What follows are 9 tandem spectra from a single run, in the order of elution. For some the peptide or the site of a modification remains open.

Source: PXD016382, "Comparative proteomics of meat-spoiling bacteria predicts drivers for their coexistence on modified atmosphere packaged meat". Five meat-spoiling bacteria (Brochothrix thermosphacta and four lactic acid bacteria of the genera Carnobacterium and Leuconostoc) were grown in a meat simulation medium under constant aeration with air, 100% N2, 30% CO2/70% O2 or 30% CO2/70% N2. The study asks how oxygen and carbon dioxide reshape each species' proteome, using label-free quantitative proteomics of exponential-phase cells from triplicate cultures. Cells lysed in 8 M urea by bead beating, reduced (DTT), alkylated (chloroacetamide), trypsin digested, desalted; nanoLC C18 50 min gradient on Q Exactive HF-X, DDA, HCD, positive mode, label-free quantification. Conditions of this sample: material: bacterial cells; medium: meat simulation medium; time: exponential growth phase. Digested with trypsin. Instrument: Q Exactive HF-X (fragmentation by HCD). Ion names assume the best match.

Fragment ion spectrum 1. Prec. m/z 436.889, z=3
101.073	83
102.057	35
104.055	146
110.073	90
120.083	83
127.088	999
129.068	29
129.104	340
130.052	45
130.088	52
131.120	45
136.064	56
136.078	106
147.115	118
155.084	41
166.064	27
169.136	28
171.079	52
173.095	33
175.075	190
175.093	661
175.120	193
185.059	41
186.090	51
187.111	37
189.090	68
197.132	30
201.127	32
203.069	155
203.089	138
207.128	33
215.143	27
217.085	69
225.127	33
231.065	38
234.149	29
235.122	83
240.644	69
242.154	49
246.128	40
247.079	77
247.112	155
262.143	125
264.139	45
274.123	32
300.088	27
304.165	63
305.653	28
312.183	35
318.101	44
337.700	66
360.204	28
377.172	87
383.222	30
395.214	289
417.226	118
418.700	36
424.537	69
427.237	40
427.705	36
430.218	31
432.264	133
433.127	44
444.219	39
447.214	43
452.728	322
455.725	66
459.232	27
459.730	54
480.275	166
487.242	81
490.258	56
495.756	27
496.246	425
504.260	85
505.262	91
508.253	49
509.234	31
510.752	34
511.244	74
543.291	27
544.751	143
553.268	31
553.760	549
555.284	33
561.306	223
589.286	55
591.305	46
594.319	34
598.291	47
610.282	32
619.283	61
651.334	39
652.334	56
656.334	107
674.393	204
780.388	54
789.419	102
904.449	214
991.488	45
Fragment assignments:
102.057  immonium E
104.055  immonium M
129.104  y1-H2O
130.088  y1-NH3
147.115  y1
189.090  y3^2
262.143  y2
377.172  y3
490.258  y4
589.286  y10-H2O^2
591.305  y5
598.291  y10^2
Putative peptide: IKAEEM[+15.9949]TIDDK (prob. 0.90)
Modifications: oxidation on M6 | Molecular formula: C54H93N13O22S | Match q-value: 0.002 | From protein: Segregation and condensation protein A (scpA, A0A2R8A0G0) | Protein positions: 175-185 | Neutral mass: 1307.645 Da
Probable co-eluting peptide: QYPHQFSGGQR (3+, m/z 435.55): y1 175.120, y3 360.204, y4 417.226, y5 504.260, y6 651.334

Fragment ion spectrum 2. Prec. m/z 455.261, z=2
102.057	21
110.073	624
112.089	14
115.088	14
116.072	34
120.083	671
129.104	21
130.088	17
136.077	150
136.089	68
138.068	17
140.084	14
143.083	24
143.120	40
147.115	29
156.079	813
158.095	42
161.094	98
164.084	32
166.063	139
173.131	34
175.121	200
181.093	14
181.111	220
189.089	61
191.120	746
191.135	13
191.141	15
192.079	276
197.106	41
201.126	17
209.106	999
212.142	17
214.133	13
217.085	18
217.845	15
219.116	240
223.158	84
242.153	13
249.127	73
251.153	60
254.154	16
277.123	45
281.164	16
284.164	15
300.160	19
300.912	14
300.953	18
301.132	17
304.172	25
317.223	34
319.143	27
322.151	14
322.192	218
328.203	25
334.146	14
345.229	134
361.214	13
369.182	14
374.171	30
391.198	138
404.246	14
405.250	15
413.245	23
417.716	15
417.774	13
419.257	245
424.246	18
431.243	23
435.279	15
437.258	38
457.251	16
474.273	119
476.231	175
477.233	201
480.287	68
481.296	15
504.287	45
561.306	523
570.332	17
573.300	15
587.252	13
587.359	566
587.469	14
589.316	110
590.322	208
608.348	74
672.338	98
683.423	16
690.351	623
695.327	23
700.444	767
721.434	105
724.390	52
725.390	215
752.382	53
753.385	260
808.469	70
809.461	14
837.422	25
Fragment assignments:
129.104  y1-H2O
130.088  y1-NH3
136.077  immonium Y
147.115  y1
161.094  a2
189.089  b2
284.164  b3-H2O
317.223  y3
480.287  y4
608.348  y5
721.434  y6
808.469  y7
Putative peptide: TSIQYGLK (prob. 0.90)
Modifications: none | Molecular formula: C41H68N10O13 | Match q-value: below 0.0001 | Neutral mass: 908.507 Da
Probable co-eluting peptide: AFEGLSER (2+, m/z 454.73): y1 175.121, b2 219.116, y3 391.198, y4 504.287, y5 561.306, y6 690.351, y7 837.422

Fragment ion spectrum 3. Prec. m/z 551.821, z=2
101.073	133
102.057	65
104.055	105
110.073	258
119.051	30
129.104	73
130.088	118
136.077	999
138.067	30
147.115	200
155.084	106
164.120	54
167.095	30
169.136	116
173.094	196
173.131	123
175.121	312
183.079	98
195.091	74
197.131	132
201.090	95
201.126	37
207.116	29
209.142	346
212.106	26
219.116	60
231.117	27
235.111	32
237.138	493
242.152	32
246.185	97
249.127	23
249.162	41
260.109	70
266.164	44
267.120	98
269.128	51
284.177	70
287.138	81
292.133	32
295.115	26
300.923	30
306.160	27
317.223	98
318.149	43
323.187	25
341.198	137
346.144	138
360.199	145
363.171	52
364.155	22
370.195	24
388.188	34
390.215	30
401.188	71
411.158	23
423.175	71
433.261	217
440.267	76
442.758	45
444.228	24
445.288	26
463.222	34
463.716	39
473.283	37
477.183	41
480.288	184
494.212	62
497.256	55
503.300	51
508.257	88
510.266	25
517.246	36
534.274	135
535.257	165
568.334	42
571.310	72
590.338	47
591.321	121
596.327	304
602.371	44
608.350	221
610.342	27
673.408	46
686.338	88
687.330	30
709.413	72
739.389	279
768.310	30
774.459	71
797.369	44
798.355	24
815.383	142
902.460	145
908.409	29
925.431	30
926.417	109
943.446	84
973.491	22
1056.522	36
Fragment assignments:
101.073  immonium Q
173.131  a2
175.121  y1
201.126  b2
390.215  y3
442.758  y8-H2O^2
503.300  y4
602.371  y5
673.408  y6
774.459  y7
Putative peptide: SIQTAVLTNR (prob. 0.90)
Modifications: none | Molecular formula: C46H83N15O16 | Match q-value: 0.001 | Neutral mass: 1101.627 Da
Probable co-eluting peptide: HVPVYIQEDMVGHK (3+, m/z 551.29): y1 147.115, b2 237.138, y2 284.177, y3 341.198, b4 433.261, y4 440.267, y5 571.310, b5 596.327, y6 686.338, b6 709.413, y7 815.383, y8 943.446, y9 1056.522

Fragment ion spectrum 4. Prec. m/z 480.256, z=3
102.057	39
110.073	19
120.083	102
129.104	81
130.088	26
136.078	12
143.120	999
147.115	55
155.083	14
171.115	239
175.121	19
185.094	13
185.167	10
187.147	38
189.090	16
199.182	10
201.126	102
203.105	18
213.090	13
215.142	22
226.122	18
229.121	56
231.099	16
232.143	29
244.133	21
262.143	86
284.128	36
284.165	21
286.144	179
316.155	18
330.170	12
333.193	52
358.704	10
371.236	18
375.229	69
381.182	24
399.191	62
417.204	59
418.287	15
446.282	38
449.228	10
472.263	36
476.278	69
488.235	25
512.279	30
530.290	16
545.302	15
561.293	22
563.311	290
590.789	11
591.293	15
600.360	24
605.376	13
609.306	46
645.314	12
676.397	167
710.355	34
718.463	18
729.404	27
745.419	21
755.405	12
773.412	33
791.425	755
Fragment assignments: no assignments
Putative peptide: no confident match
Neutral mass: 1437.746 Da

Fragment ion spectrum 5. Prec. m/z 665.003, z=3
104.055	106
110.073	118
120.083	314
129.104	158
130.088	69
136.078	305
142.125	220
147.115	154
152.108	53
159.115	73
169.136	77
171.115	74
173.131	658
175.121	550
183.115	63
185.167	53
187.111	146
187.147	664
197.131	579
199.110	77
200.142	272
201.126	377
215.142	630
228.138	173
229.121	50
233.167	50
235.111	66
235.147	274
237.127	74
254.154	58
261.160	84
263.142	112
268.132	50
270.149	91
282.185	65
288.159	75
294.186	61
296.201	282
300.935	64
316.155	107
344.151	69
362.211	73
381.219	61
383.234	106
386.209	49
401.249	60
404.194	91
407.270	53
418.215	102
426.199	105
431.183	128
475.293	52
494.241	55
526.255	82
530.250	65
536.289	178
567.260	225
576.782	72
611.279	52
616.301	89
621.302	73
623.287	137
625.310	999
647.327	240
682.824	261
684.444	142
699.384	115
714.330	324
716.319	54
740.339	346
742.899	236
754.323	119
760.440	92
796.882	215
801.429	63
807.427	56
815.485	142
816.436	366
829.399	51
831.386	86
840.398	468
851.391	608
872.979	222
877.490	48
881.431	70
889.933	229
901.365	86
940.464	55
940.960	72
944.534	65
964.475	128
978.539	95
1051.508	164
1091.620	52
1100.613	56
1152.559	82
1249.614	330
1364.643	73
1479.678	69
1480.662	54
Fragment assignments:
110.073  immonium H
120.083  immonium F
136.078  immonium Y
159.115  internal VS-CO
171.115  internal PT-CO
173.131  internal TV-CO
175.121  y1
183.115  internal TV-H2O
187.111  internal VS
187.147  a2
197.131  b2-H2O
199.110  internal PT
201.126  internal TV
215.142  b2
229.121  internal LD
270.149  internal TVS-H2O
288.159  internal TVS
296.201  b3-H2O
316.155  internal SLD
344.151  internal LDD
383.234  b4-H2O
401.249  b4
404.194  y3
426.199  y6^2
431.183  internal SLDD
526.255  y8^2
536.289  internal PTSIH
567.260  y4
576.782  y9^2
616.301  y10-H2O^2
625.310  y10^2
682.824  y11^2
714.330  y5
740.339  y12^2
796.882  y13^2
831.386  y14-H2O^2
840.398  y14^2
851.391  y6
889.933  y15^2
940.464  y16^2
940.960  y16^2 iso1
964.475  y7
1051.508  y8
1152.559  y9
1249.614  y10
1364.643  y11
1479.678  y12
Putative peptide: ITVSLDDPTSIHFYNDR (prob. 0.99)
Modifications: none | Molecular formula: C88H133N23O30 | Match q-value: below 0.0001 | From protein: Regulatory protein YycH domain-containing protein (CKN69_02780, A0A5F0MG99) | Protein positions: 148-164 | Neutral mass: 1991.987 Da

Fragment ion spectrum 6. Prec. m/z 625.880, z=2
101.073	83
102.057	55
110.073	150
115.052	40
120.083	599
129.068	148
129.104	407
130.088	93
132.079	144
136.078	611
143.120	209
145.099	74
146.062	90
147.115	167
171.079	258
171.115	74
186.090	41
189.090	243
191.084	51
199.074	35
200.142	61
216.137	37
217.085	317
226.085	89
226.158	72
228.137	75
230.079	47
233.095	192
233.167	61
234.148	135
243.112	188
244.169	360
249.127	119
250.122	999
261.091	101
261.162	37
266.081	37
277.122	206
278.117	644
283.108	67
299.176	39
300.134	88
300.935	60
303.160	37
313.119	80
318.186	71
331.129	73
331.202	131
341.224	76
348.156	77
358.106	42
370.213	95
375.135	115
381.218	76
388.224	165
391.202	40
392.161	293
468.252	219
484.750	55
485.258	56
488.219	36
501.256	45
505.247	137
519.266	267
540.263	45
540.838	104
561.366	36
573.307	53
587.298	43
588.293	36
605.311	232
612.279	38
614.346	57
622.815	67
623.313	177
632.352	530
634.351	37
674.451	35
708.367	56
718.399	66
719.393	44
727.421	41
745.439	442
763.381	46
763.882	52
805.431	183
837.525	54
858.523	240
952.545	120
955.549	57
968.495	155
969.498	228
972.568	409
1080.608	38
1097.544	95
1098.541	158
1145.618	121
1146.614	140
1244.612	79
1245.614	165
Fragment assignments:
129.104  y1-H2O
130.088  y1-NH3
136.078  immonium Y
143.120  a2
147.115  y1
171.115  b2
561.366  y5
674.451  y6
837.525  y7
952.545  y8
Putative peptide: GIKDYILTSLK (prob. 0.85); other (prob. 0.15)
Modifications: none | Molecular formula: C58H99N13O17 | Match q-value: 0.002 | From protein: Ribonuclease Z (rnz, A0A2R8A0D5) | Protein positions: 95-105 | Neutral mass: 1249.745 Da
Probable co-eluting peptide: TDNQGLFEYSLHSFSK (3+, m/z 624.97): b2 217.085, y2 234.148, b3 331.129, y3 381.218, y4 468.252, y5 605.311, y6 718.399, y7 805.431, y8 968.495, y9 1097.544, y10 1244.612

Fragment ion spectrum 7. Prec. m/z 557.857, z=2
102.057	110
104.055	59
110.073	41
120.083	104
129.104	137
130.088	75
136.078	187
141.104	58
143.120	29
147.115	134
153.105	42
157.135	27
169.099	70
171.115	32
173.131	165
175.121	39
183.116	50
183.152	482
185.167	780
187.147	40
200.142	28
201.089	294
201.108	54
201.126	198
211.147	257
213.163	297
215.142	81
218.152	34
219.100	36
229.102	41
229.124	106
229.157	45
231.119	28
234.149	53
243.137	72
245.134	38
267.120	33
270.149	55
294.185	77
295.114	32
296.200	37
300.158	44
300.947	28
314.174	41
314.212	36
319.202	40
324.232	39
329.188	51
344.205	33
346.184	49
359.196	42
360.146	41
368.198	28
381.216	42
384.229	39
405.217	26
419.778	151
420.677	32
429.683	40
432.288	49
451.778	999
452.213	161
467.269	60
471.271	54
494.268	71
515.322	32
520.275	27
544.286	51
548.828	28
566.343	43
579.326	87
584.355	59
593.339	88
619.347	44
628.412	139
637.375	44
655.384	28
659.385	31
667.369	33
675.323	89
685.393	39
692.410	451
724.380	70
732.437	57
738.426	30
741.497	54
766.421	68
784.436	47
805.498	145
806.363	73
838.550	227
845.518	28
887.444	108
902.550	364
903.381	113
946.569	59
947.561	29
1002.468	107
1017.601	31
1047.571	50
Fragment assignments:
104.055  immonium M
129.104  y1-H2O
130.088  y1-NH3
147.115  y1
185.167  a2
200.142  y2-H2O
201.126  y2-NH3
213.163  b2
218.152  y2
319.202  y3
324.232  internal PII
419.778  y8-CH4SO^2
432.288  y4
451.778  y8^2
471.271  internal PIIM[+15.9949]
515.322  y5-CH4SO
579.326  y5
584.355  internal PIIM[+15.9949]L
628.412  y6-CH4SO
692.410  y6
741.497  y7-CH4SO
805.498  y7
838.550  y8-CH4SO
902.550  y8
Putative peptide: IVPIIM[+15.9949]LTAK (prob. 0.99)
Modifications: oxidation on M6 | Molecular formula: C52H95N11O13S | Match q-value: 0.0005 | From protein: DNA-binding response regulator (CKN69_01400, A0A2R7ZYJ2) | Protein positions: 74-83 | Neutral mass: 1113.699 Da
Probable co-eluting peptide: VIPMMYFSK (2+, m/z 558.29): y2 234.149, y3 381.216, y4 544.286, y5 675.323, y6 806.363

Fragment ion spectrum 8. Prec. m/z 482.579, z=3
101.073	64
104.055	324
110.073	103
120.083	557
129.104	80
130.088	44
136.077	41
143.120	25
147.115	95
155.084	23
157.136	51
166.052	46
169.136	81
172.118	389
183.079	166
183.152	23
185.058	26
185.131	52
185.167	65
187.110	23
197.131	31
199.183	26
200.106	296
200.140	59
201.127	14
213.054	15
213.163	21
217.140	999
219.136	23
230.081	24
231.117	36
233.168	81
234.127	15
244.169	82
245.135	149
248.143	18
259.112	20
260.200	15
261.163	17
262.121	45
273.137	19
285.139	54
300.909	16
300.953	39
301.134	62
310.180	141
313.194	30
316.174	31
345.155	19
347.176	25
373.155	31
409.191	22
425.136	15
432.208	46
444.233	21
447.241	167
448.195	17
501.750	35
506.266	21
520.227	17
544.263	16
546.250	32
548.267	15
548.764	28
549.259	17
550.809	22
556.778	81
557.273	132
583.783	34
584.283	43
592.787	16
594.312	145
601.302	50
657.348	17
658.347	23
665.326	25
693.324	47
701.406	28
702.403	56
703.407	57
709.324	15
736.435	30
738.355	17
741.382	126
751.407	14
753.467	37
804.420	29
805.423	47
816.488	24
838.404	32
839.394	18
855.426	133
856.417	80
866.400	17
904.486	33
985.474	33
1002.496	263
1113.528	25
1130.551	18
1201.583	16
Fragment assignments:
101.073  immonium Q
104.055  immonium M
110.073  immonium H
120.083  immonium F
129.104  y1-H2O
130.088  y1-NH3
136.077  immonium Y
147.115  y1
157.136  internal IA-CO
185.131  internal IA
200.106  internal AQ
217.140  a2
234.127  internal FN-CO
245.135  b2
262.121  internal FN
273.137  internal HY-CO
285.139  internal FH
301.134  internal HY
310.180  y2
313.194  internal IAQ
316.174  b3
347.176  internal AQF
409.191  internal FNF
432.208  internal FFH
444.233  b4
447.241  y3
501.750  y7^2
546.250  internal NFFH
557.273  y8-NH3^2
592.787  y9-NH3^2
594.312  y4
601.302  y9^2
741.382  y5
838.404  y6-NH3
855.426  y6
985.474  y7-NH3
1002.496  y7
1113.528  y8-NH3
1130.551  y8
Putative peptide: MIAQFNFFHYK (prob. 0.99)
Modifications: none | Molecular formula: C71H96N16O15S | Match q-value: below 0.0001 | Neutral mass: 1444.715 Da

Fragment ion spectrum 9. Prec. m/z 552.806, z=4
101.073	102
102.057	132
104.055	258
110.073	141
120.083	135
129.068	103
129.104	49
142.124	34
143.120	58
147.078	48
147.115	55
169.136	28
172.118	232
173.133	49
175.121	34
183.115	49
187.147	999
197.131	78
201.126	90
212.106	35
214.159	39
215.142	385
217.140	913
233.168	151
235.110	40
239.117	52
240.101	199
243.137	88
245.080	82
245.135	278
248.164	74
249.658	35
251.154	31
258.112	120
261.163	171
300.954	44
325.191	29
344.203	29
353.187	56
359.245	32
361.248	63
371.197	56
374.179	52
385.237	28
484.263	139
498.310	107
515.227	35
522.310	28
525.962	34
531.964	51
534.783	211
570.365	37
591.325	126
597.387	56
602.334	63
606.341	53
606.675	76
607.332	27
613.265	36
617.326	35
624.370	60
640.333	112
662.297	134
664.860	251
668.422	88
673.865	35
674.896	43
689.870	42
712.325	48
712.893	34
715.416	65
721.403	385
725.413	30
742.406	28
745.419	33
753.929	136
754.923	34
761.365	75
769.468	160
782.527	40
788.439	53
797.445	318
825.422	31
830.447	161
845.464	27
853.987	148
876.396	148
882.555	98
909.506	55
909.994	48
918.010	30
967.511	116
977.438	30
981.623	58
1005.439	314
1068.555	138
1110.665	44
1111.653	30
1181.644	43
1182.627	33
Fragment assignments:
101.073  immonium Q
102.057  immonium E
104.055  immonium M
110.073  immonium H
129.104  y1-H2O
147.115  y1
217.140  a2
245.135  b2
248.164  y2
249.658  y4^2
353.187  internal LEQ-H2O
361.248  y3
371.197  internal LEQ
374.179  b3
385.237  y7^2
498.310  y4
531.964  y15^3
597.387  y5
624.370  y11^2
668.422  y6
674.896  y12^2
725.413  y13^2
745.419  y14-NH3^2
753.929  y14^2
769.468  y7
788.439  y15-H2O^2
797.445  y15^2
853.987  y16^2
882.555  y8
909.506  y17-NH3^2
918.010  y17^2
981.623  y9
1110.665  y10
Putative peptide: MLEQLSGTTHEVLTAVHLTK (prob. 0.99)
Modifications: none | Molecular formula: C96H162N26O31S | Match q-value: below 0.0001 | Neutral mass: 2207.195 Da
Probable co-eluting peptide: TIIFITHDLNEALR (3+, m/z 552.65): y1 175.121, b2 215.142, y3 359.245, y5 602.334, y6 715.416, y7 830.447, y8 967.511, y9 1068.555, y10 1181.644